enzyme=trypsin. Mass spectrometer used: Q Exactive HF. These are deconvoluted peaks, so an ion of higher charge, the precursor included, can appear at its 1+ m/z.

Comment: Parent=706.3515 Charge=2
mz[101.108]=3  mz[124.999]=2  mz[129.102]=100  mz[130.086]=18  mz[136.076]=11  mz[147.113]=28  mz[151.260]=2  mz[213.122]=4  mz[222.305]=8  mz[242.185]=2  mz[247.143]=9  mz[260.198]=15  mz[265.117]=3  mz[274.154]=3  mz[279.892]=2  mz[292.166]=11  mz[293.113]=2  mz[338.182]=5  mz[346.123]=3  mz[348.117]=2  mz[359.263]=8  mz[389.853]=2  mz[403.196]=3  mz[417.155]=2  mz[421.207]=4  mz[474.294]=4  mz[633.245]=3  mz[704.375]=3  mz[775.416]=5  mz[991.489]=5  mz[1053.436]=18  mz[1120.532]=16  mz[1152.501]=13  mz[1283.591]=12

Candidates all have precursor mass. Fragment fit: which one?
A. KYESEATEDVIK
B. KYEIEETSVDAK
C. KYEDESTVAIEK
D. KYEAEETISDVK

Candidate A. Matched b and y ions by option: 13 for A, 6 for B, 6 for C and 6 for D.

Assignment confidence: almost certain, 99%
Fragment annotation: 147.113 (y1 +K); 260.198 (y2 +I); 359.263 (y3 +V); 474.294 (y4 +D); 704.375 (y6 +TE); 775.416 (y7 +A); 991.489 (y9 +SE); 1120.532 (y10 +E); 1283.591 (y11 +Y); 292.166 (b2 +KY); 421.207 (b3 +E); 1053.436 (b9); 1152.501 (b10 +V); 129.102 (y1-H2O); 130.086 (y1-NH3); 242.185 (y2-H2O); 274.154 (b2-H2O); 403.196 (b3-H2O); 101.108 (a1); 265.117 (internal-YE-CO); 293.113 (internal-YE); 346.123 (internal-ESE); 136.076 (imm. Y)